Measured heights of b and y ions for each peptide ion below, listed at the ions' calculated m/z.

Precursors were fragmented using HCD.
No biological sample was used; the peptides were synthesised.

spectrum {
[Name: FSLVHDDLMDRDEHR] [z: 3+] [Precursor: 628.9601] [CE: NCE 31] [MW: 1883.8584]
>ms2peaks
175.119	226 <y1>
235.108	193 <b2>
312.178	248 <y2>
348.192	82 <b3>
356.678	85 <y5²⁺>
414.191	7 <y6²⁺>
441.220	104 <y3>
447.260	20 <b4>
479.712	9 <y7²⁺>
536.254	230 <y8²⁺>
556.247	23 <y4>
584.319	17 <b5>
593.767	225 <y9²⁺>
651.281	335 <y10²⁺>
699.346	11 <b6>
712.349	42 <y5>
719.810	1000 <y11²⁺>
722.830	13 <b12²⁺>
769.344	446 <y12²⁺>
787.351	26 <b13²⁺>
814.373	28 <b7>
825.886	199 <y13²⁺>
827.375	18 <y6>
855.881	11 <b14²⁺>
869.402	132 <y14²⁺>
927.457	5 <b8>
1071.500	5 <y8>
1173.525	4 <b10>
}

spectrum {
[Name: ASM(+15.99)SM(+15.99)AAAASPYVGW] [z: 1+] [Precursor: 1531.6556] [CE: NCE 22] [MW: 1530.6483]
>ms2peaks
361.187	11 <y3>
540.179	34 <b5>
611.216	69 <b6>
621.303	318 <y5>
682.253	181 <b7>
708.335	334 <y6>
753.291	388 <b8>
779.372	71 <y7>
824.328	580 <b9>
850.409	177 <y8>
911.360	1000 <b10>
921.446	105 <y9>
992.484	55 <y10>
1008.412	23 <b11>
1139.519	16 <y11>
1171.476	168 <b12>
1226.551	27 <y12>
1270.544	618 <b13>
1327.566	134 <b14>
1373.586	16 <y13>
}

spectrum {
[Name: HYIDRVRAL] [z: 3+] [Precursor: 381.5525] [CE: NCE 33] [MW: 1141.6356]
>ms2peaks
132.102	58 <y1>
203.139	28 <y2>
301.130	183 <b2>
307.708	255 <y5²⁺>
343.174	45 <b5²⁺>
359.240	65 <y3>
365.222	240 <y6²⁺>
392.709	13 <b6²⁺>
414.214	35 <b3>
421.764	231 <y7²⁺>
458.309	108 <y4>
503.296	1000 <y8²⁺>
506.278	9 <b8²⁺>
529.241	39 <b4>
614.410	4 <y5>
729.437	8 <y6>
}

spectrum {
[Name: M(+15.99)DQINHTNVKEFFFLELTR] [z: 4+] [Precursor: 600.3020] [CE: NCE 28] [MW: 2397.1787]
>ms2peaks
175.119	62 <y1>
195.129	16 <y3²⁺>
259.650	15 <y4²⁺>
263.070	81 <b2>
276.167	148 <y2>
316.192	122 <y5²⁺>
378.161	31 <b6²⁺>
389.251	391 <y3>
389.727	52 <y6²⁺>
391.128	55 <b3>
428.685	16 <b7²⁺>
463.261	19 <y7²⁺>
491.898	21 <b12³⁺>
504.212	30 <b4>
518.293	1000 <y4>
535.240	48 <b9²⁺>
540.921	66 <b13³⁺>
589.943	83 <b14³⁺>
594.318	30 <y14³⁺>
627.638	29 <b15³⁺>
631.377	672 <y5>
663.809	63 <b11²⁺>
670.027	71 <y16³⁺>
712.713	77 <y17³⁺>
714.898	16 <y11²⁺>
737.343	93 <b12²⁺>
751.055	120 <y18³⁺>
771.919	52 <y12²⁺>
778.446	266 <y6>
810.877	182 <b13²⁺>
822.443	78 <y13²⁺>
884.412	200 <b14²⁺>
925.514	65 <y7>
940.954	37 <b15²⁺>
970.405	23 <b8>
1005.475	34 <b16²⁺>
1069.473	94 <b9>
1072.583	18 <y8>
}

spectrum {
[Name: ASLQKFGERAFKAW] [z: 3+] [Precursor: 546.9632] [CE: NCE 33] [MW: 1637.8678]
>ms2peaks
159.076	254 <b2>
205.097	1000 <y1>
272.160	50 <b3>
276.134	382 <y2>
389.722	48 <y6²⁺>
400.219	73 <b4>
404.229	113 <y3>
454.243	96 <y7²⁺>
482.754	230 <y8²⁺>
509.277	108 <b9²⁺>
528.314	15 <b5>
544.796	24 <b10²⁺>
551.298	35 <y4>
556.288	463 <y9²⁺>
618.330	53 <b11²⁺>
620.335	847 <y10²⁺>
622.335	20 <y5>
682.378	335 <b12²⁺>
684.365	391 <y11²⁺>
717.896	407 <b13²⁺>
732.404	53 <b7>
740.907	217 <y12²⁺>
778.436	51 <y6>
784.423	131 <y13²⁺>
861.446	11 <b8>
907.478	71 <y7>
964.500	205 <y8>
1017.548	24 <b9>
1088.585	10 <b10>
1111.568	194 <y9>
1235.653	12 <b11>
1239.663	41 <y10>
}

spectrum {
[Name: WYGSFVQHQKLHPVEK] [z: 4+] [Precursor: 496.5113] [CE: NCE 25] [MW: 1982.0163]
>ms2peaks
147.113	44 <y1>
236.642	62 <y4²⁺>
276.155	16 <y2>
350.150	80 <b2>
372.549	8 <y9³⁺>
407.171	8 <b3>
415.235	9 <y10³⁺>
448.258	10 <y11³⁺>
472.277	104 <y4>
489.790	15 <y8²⁺>
497.281	186 <y12³⁺>
526.291	98 <y13³⁺>
545.298	1000 <y14³⁺>
558.320	95 <y9²⁺>
599.653	503 <y15³⁺>
609.336	30 <y5>
612.978	103 <b15³⁺>
622.349	97 <y10²⁺>
671.883	83 <y11²⁺>
745.417	85 <y12²⁺>
788.933	70 <y13²⁺>
817.444	80 <y14²⁺>
}

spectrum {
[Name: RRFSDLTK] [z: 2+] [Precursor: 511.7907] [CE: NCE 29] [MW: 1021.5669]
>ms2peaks
147.113	357 <y1>
248.160	144 <y2>
331.672	1000 <b5²⁺>
361.245	309 <y3>
388.214	120 <b6²⁺>
438.738	324 <b7²⁺>
662.337	206 <b5>
775.421	236 <b6>
}

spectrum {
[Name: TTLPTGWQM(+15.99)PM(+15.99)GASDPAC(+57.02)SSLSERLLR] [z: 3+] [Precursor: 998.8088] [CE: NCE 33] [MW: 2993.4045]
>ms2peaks
175.119	106 <y1>
203.103	137 <b2>
288.203	20 <y2>
401.287	38 <y3>
557.388	37 <y4>
694.869	1000 <y12²⁺>
795.899	33 <y14²⁺>
859.928	67 <y16²⁺>
933.446	25 <y17²⁺>
981.972	135 <y18²⁺>
1055.490	46 <y19²⁺>
1241.070	18 <y22²⁺>
1388.731	279 <y12>
1661.828	19 <y15>
}

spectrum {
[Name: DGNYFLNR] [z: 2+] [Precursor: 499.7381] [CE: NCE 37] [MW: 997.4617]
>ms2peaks
173.056	253 <b2>
175.119	440 <y1>
275.161	4 <y4²⁺>
287.099	307 <b3>
289.162	344 <y2>
356.692	4 <y5²⁺>
402.246	1000 <y3>
450.162	34 <b4>
549.314	875 <y4>
712.378	389 <y5>
826.421	60 <y6>
883.442	8 <y7>
}

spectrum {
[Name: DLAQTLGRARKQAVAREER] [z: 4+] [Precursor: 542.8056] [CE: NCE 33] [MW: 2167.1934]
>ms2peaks
175.119	128 <y1>
229.118	195 <b2>
300.155	33 <b3>
304.162	126 <y2>
438.585	12 <y11³⁺>
509.626	15 <y13³⁺>
541.807	40 <b10²⁺>
543.804	1000 <y9²⁺>
547.320	22 <y14³⁺>
581.003	54 <y15³⁺>
622.354	44 <b17³⁺>
623.689	84 <y16³⁺>
647.368	167 <y17³⁺>
665.368	43 <b18³⁺>
}

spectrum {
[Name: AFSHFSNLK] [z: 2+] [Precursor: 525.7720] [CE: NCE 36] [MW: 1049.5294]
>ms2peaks
147.113	677 <y1>
219.113	453 <b2>
260.197	241 <y2>
306.145	50 <b3>
373.203	781 <y6²⁺>
374.240	151 <y3>
396.177	8 <b7²⁺>
416.719	583 <y7²⁺>
443.204	196 <b4>
461.272	577 <y4>
490.253	178 <y8²⁺>
590.272	167 <b5>
608.340	1000 <y5>
677.304	119 <b6>
745.399	311 <y6>
791.347	218 <b7>
832.431	556 <y7>
904.431	58 <b8>
979.500	41 <y8>
}

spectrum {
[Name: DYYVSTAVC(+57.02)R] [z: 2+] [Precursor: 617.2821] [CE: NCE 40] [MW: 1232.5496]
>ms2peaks
175.119	235 <y1>
279.098	604 <b2>
335.150	103 <y2>
434.218	106 <y3>
442.161	99 <b3>
505.255	163 <y4>
541.229	7 <b4>
606.303	200 <y5>
628.261	2 <b5>
693.335	1000 <y6>
792.403	486 <y7>
955.467	208 <y8>
}

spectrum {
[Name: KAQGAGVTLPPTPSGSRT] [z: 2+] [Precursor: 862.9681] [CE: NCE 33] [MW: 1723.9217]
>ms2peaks
120.066	4 <y1>
200.139	42 <b2>
276.167	6 <y2>
328.198	92 <b3>
363.199	6 <y3>
385.219	48 <b4>
420.220	15 <y4>
450.233	48 <y9²⁺>
456.257	91 <b5>
507.252	8 <y5>
513.278	41 <b6>
604.305	161 <y6>
612.346	108 <b7>
705.353	19 <y7>
713.394	72 <b8>
763.402	9 <y16²⁺>
802.405	107 <y8>
826.478	188 <b9>
899.458	1000 <y9>
923.531	10 <b10>
1012.542	128 <y10>
1113.590	216 <y11>
1121.631	12 <b12>
1212.658	33 <y12>
1269.680	109 <y13>
1340.717	23 <y14>
1397.738	76 <y15>
1525.797	9 <y16>
1596.834	11 <y17>
}

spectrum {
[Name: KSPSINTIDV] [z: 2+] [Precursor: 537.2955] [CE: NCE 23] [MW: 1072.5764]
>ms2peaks
118.086	190 <y1>
216.134	221 <b2>
233.113	1000 <y2>
313.187	7 <b3>
346.197	60 <y3>
364.701	197 <b7²⁺>
400.219	16 <b4>
421.243	56 <b8²⁺>
447.245	33 <y4>
478.756	115 <b9²⁺>
513.303	370 <b5>
561.288	139 <y5>
627.346	111 <b6>
674.372	7 <y6>
728.394	355 <b7>
761.404	10 <y7>
841.478	879 <b8>
858.457	296 <y8>
945.489	7 <y9>
956.505	417 <b9>
}